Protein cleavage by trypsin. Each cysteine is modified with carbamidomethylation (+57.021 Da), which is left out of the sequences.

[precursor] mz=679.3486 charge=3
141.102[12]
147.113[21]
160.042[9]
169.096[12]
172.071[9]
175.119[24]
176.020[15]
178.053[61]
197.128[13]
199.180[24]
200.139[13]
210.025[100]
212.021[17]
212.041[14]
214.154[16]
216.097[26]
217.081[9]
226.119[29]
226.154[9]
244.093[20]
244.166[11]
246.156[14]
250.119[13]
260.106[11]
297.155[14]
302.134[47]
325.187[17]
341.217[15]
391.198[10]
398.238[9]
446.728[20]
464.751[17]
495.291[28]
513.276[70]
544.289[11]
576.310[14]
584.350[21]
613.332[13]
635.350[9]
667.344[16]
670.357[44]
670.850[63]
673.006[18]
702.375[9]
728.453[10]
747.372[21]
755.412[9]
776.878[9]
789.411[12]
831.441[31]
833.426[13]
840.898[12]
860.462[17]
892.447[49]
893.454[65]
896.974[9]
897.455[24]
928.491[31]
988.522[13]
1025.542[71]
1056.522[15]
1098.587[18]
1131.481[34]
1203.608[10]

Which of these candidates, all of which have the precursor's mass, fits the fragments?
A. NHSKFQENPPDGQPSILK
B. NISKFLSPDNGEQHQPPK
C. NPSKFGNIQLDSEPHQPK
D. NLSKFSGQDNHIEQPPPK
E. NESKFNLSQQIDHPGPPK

Option E, NESKFNLSQQIDHPGPPK.

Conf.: secure, 99%
Fragment assignments: y1 (147.11) | a2 (216.10) | y2-H2O (226.15) | b2 (244.09) | y2 (244.17) | y3 (341.22) | y4 (398.24) | y5 (495.29) | y7 (747.37) | y14++ (789.41) | b7 (833.43) | y8 (860.46) | y16++ (896.97) | y9 (988.52) | y10-H2O (1098.59) | y11 (1203.61)